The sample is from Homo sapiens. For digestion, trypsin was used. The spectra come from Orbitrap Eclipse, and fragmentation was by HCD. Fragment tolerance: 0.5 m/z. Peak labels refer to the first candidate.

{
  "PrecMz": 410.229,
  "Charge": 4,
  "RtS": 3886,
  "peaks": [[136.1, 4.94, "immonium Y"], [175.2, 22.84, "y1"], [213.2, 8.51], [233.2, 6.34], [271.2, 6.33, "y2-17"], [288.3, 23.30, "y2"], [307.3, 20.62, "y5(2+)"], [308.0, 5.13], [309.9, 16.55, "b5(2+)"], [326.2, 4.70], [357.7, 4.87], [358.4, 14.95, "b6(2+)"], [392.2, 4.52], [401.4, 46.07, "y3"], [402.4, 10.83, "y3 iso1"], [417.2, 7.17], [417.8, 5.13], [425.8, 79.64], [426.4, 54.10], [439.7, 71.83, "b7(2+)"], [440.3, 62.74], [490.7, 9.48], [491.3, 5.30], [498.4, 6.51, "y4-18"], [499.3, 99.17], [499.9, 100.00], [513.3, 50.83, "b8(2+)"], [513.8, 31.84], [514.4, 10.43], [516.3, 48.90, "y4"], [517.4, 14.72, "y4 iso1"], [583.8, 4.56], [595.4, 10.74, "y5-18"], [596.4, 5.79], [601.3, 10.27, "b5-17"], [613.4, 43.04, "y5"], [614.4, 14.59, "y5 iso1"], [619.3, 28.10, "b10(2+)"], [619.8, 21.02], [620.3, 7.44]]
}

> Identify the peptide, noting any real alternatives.
RSFARPYFPDLLR - 99%

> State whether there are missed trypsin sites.
Missed after R1; count 1.

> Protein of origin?
Inactive protein-arginine deiminase type-6 (PADI6, Q6TGC4), residues 607 to 619.

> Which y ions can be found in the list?
y1, y2, y3, y4 and y5.